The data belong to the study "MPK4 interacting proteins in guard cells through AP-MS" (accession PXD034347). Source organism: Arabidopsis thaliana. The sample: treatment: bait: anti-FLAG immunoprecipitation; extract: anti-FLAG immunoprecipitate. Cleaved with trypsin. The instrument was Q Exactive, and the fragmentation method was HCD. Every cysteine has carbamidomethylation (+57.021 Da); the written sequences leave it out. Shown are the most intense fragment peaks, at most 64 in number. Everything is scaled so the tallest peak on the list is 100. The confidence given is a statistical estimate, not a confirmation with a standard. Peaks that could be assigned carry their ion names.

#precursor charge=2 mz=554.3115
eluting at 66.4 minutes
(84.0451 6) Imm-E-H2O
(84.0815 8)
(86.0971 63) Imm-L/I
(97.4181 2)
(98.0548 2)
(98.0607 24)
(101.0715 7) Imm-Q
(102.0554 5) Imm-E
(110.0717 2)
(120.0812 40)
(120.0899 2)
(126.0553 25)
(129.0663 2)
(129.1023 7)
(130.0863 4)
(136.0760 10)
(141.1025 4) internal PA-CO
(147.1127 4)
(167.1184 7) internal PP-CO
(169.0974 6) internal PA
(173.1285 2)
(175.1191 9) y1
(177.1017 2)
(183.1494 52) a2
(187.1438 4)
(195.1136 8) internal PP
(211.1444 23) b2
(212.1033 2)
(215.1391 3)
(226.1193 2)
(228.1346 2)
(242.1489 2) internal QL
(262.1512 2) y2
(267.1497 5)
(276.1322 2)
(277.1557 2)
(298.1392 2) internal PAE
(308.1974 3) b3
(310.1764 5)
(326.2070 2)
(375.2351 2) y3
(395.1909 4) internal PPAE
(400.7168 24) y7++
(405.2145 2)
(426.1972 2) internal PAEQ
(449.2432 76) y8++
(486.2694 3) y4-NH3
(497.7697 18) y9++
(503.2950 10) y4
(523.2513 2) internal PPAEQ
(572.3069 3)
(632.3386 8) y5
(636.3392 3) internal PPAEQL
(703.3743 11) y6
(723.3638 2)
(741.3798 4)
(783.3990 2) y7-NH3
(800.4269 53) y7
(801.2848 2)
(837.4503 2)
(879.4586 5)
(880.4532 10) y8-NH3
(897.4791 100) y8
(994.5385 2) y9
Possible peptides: {"LPPPAEQLSR": "very high, 99%"}
Modified residues: none
Chemical formula: C49H82N14O15
Calculated monoisotopic mass: 1106.6084 Da
Precursor error: +0.0 ppm
Matched intensity: 74%
Bonds covered: 9 of 9
Residues whose order the peaks leave open: none